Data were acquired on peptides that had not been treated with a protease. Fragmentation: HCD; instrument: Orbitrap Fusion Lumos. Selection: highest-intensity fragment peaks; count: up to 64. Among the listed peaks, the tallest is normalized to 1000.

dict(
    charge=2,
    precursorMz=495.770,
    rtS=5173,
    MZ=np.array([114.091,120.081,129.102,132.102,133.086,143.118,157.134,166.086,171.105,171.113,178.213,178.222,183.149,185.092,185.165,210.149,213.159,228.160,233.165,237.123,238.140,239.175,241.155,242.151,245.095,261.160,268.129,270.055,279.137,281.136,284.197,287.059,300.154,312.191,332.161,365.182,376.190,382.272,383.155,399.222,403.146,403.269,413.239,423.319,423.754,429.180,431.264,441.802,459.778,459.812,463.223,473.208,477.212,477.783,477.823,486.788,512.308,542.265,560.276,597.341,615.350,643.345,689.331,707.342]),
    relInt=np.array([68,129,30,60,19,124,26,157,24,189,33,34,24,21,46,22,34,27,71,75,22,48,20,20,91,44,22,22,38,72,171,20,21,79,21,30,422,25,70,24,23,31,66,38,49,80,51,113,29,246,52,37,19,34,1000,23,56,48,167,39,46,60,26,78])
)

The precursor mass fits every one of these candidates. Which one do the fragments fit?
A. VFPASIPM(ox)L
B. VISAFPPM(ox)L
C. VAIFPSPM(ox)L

C fits best. Matched b and y ions stand at 4 for A, 5 for B and 10 for C.

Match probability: 99%
Annotated peaks: {"114.091": "y1-18", "120.081": "immonium F", "132.102": "y1", "143.118": "a2", "171.113": "b2", "279.137": "y2", "284.197": "b3", "312.191": "y3-64", "332.161": "internal-FPS", "376.190": "y3", "399.222": "y4-64", "403.269": "a4", "429.180": "internal-PSPM(ox)", "431.264": "b4", "463.223": "y4", "542.265": "y5-18", "560.276": "y5", "597.341": "b6-18", "615.350": "b6", "643.345": "y6-64", "689.331": "y6-18", "707.342": "y6"}